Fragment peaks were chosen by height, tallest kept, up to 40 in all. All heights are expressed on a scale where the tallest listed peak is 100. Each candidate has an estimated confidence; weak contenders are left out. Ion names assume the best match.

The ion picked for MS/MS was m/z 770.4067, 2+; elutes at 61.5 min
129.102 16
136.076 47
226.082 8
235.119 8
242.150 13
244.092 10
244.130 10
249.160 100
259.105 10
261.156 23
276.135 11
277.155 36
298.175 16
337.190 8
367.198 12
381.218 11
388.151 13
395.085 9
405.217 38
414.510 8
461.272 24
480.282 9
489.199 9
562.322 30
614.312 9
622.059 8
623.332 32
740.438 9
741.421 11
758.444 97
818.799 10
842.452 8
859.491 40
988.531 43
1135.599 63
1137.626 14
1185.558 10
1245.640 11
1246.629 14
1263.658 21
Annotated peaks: y2+ 261.156, y4+ 461.272, y5+ 562.322, y7+ 758.444, y8+ 859.491, y9+ 988.531, y10+ 1135.599, y11+ 1263.658, b2+ 277.155, b3+ 405.217, y1-H2O+ 129.102, y2-NH3+ 244.130, y7-H2O+ 740.438, y7-NH3+ 741.421, y11-H2O+ 1245.640, y11-NH3+ 1246.629, y11-H2O++ 623.332, a2+ 249.160, internal-IQ 242.150, internal-QF 276.135, internal-TPV 298.175, imm Y 136.076
Best candidate: YIQFETPVTSINK
Est. probability: 99%
Molecular formula: C71H110N16O22
Monoisotopic mass: 1538.7981 Da
Precursor mass error: +0.5 ppm
Species: Mus musculus
Neutral mass: 1538.799 Da

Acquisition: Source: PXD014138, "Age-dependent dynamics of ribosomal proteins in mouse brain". Species of origin: Mus musculus. Experimental condition: strain: CD-1 IGS. The digest was prepared with trypsin. The spectra were recorded on Orbitrap Fusion.